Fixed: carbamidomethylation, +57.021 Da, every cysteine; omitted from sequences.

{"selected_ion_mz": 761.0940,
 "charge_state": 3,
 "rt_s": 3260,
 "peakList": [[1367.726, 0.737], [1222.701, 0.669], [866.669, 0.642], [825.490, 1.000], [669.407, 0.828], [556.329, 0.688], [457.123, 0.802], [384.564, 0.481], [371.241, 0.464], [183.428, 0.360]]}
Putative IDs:
1. FGAGNILLKPASEGTGVIAGGPVR	60%
Assigned peaks: y3 at 371.241, y6 at 556.329, y7 at 669.407, y9 at 825.490, y15 at 1367.726

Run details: Proteomics-type runs of Bacillus samples. Experimental condition: organism: Bacillus sp. Digested with trypsin.